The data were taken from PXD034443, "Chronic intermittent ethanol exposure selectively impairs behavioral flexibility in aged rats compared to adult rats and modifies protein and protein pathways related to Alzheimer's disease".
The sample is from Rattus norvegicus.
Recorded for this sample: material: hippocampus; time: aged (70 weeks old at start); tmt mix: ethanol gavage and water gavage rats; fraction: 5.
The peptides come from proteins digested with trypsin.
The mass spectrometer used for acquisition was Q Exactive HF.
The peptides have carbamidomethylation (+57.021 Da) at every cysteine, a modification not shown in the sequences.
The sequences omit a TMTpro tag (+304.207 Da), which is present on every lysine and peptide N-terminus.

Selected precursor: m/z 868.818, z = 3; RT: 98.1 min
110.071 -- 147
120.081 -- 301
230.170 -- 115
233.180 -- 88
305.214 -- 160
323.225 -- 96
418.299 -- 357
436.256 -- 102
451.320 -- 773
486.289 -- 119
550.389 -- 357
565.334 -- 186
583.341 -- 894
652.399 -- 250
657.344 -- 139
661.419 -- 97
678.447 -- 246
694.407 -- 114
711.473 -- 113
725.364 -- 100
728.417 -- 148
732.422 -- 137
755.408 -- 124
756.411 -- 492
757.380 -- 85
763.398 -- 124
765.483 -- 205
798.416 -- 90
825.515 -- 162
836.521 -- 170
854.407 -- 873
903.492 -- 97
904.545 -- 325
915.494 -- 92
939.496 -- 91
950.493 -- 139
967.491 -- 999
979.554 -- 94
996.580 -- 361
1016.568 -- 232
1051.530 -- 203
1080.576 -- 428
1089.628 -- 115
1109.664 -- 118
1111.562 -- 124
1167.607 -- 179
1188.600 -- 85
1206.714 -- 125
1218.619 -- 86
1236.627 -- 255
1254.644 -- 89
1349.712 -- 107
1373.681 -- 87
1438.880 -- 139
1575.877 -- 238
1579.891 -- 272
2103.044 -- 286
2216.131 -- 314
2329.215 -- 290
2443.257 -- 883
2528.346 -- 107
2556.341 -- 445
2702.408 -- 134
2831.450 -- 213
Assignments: 451.320 = y1 | 550.389 = y2 | 678.447 = y3 | 825.515 = y4 | 996.580 = y6 | 1109.664 = y7 | 418.299 = b1 | 565.334 = b2 | 725.364 = b3 | 854.407 = b4 | 967.491 = b5 | 1080.576 = b6 | 1167.607 = b7 | 1254.644 = b8 | 661.419 = y3-NH3 | 979.554 = y6-NH3 | 903.492 = b5-CH4SO | 1236.627 = b8-H2O | 1349.712 = b9-H2O | 939.496 = a5 | 120.081 = immonium F | 305.214 = cleaved tag
Possible identities: {"IM(ox)CEILSSLQIGNFQVK": "99%"}
Mods: oxidation on M2
Calculated mass: 2603.4312 Da
Share of listed intensity explained: 43%
Backbone bonds with an ion: 14 of 16
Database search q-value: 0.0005
Taxon: Rattus norvegicus
Precursor neutral mass: 2603.432 Da